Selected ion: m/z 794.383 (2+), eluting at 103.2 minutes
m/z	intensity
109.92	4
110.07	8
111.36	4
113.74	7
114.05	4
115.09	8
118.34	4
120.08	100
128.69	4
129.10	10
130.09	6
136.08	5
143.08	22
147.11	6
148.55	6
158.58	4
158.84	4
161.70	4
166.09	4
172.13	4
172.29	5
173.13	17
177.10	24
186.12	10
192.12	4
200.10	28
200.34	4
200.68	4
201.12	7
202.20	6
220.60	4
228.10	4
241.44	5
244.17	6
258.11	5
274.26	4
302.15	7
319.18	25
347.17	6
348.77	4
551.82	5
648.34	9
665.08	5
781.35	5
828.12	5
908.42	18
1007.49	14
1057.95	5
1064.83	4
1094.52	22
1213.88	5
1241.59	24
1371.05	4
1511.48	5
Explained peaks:
ion	m/z
F immonium	120.08
b3	200.10
a4	319.18
y10	1241.59
y9	1094.52
b2	143.08
y7	908.42
y8	1007.49
y1-18	129.10
y5	648.34
a2	115.09
b4	347.17
y1	147.11
y1-17	130.09
internal EQ	258.11
Peptide candidates:
* AAGFFSVMEQELMK - 99%
Mods: none
Molecular formula: C71H110N16O21S2
Calculated mass: 1586.7473 Da
Intensity explained: 58%
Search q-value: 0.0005
Neutral mass: 1586.751 Da
Order not shown by the fragments: M8-E9, Q10-M13

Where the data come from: The proteins underwent trypsin digestion. The data come from Q Exactive.